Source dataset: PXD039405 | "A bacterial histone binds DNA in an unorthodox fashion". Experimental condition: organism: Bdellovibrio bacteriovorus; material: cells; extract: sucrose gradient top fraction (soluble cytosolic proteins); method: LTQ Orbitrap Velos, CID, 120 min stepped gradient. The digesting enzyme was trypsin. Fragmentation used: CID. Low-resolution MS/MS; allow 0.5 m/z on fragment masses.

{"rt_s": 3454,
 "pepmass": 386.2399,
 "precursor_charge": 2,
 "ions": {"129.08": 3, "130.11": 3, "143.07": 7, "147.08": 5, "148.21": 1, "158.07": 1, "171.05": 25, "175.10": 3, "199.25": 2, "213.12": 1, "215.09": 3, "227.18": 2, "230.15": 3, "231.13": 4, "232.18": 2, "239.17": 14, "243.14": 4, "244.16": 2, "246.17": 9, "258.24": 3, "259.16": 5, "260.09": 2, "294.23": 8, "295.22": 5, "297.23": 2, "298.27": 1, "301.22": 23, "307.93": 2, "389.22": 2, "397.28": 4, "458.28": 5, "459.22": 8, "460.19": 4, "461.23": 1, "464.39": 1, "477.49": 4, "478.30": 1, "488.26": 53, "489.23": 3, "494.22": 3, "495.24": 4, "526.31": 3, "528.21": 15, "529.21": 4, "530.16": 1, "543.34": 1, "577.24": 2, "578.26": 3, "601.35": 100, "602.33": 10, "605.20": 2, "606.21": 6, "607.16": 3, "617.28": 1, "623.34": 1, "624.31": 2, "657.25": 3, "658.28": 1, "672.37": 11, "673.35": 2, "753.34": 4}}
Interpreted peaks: a2+ 143.07, b2+ 171.05, y1+ 175.10, y2+ 246.17, y5++ 301.22, b4+ 397.28, y4+ 488.26, y4+ isotope 489.23, b5+ 526.31, y5+ 601.35, y5+ isotope 602.33, y6+ 672.37, y6+ isotope 673.35
Call: VALIEAR (almost certain, 99%)
Mods: none; Molecular formula: C34H62N10O10; Error: +0.3 ppm; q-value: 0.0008; Precursor neutral mass: 770.465 Da